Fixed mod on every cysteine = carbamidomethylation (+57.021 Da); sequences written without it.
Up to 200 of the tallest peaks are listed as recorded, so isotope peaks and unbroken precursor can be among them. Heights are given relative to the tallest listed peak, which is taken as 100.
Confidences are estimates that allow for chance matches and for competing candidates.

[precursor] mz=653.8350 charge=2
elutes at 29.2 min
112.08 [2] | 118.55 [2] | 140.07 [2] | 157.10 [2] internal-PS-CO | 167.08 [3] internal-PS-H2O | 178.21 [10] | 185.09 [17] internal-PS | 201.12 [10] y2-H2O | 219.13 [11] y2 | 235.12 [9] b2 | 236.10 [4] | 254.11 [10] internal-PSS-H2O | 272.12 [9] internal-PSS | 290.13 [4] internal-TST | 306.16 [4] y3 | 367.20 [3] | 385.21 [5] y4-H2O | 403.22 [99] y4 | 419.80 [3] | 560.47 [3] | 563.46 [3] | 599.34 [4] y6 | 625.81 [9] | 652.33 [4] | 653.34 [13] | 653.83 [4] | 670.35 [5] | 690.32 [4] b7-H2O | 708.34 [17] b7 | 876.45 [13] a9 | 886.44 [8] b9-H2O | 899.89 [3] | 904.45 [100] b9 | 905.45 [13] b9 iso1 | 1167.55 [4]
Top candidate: PHPSTSTPVPSSI
Conf.: 90%
Other possibilities: none found
PTMs: none
Formula: C57H91N15O20
Theoretical neutral mass: 1305.6565 Da
Share of listed intensity explained: 82%
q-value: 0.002
Termini: one end was not made by the enzyme

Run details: Recorded for this sample: run type: standard; material: synthetic tryptic peptide pool. Setup: Orbitrap Fusion ETD, HCD. Origin: chemical peptide synthesis.